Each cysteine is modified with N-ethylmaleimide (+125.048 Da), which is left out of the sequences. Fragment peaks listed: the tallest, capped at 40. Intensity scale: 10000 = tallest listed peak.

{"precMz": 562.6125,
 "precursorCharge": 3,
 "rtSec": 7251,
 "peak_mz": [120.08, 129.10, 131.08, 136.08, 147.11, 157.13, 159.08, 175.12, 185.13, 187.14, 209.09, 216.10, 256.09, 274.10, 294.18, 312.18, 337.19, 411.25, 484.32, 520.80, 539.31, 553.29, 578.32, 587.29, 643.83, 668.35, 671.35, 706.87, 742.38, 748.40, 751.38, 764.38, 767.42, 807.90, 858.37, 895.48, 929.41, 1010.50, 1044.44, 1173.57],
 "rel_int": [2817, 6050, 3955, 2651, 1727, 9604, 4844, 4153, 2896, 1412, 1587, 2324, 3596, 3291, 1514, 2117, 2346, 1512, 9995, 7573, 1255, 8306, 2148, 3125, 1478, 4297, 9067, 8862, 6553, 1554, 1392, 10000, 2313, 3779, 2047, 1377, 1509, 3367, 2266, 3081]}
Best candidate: ASDAGEDWRVDPVLR (prob. 99%)
Mods: none; Elemental formula: C72H112N22O25; Monoisotopic mass: 1684.8169 Da; Precursor mass error: -0.7 ppm; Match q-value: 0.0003; Observed mass: 1684.816 Da
Assigned peaks: 175.12: y1; 484.32: y4; 520.80: y8 2+; 578.32: y9 2+; 671.35: y11 2+; 706.87: y12 2+; 764.38: y13 2+; 807.90: y14 2+; 159.08: b2; 274.10: b3; 256.09: b3-H2O; 131.08: a2

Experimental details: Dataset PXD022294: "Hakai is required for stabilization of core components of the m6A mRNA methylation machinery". Sample: Drosophila melanogaster. Protease used: trypsin. Recorded with HCD fragmentation (instrument: Q Exactive Plus).